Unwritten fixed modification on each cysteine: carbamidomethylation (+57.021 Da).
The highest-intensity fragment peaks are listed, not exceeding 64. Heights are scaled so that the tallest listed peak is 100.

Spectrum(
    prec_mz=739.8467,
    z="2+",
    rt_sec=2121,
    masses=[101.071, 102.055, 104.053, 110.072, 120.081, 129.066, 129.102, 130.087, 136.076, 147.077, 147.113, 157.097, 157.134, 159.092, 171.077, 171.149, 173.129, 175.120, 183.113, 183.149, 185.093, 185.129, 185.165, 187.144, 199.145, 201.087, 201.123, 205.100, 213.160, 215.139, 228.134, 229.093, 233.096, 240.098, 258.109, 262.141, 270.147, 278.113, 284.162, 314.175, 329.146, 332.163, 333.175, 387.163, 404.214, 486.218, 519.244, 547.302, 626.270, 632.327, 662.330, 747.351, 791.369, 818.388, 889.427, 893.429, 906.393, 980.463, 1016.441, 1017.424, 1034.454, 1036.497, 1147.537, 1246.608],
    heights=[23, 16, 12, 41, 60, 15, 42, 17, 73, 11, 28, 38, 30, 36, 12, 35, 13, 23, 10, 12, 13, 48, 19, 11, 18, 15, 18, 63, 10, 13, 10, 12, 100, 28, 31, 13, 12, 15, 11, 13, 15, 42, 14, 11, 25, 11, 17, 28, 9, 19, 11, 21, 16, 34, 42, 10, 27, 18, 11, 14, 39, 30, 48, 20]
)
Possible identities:
  TMVIQDEDWSVR	90%
PTMs: none; Molecular formula: C63H99N17O22S; Monoisotopic mass: 1477.6871 Da; Precursor neutral mass: 1477.679 Da; Order not fixed by the main ion series: T1-M2, W9-V11
Marked peaks: 175.120 (y1), 547.302 (y4), 662.330 (y5), 791.369 (y6), 906.393 (y7), 1034.454 (y8), 1147.537 (y9), 1246.608 (y10), 233.096 (b2), 332.163 (b3), 1016.441 (y8-H2O), 1017.424 (y8-NH3), 205.100 (a2), 486.218 (int. IQDE), 101.071 (imm(Q)), 102.055 (imm(E)), 104.053 (imm(M)), 159.092 (imm(W))

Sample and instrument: Sample organism: Saccharomyces cerevisiae. Conditions of this sample: material: affinity-purified protein complexes from cell lysate; medium: YPD rich medium; time: grown to OD600 1.0; extract: anti-FLAG or IgG bead affinity purification, on-bead trypsin digest. The peptides come from proteins digested with trypsin. Acquisition details: instrument Q Exactive HF, fragmentation HCD.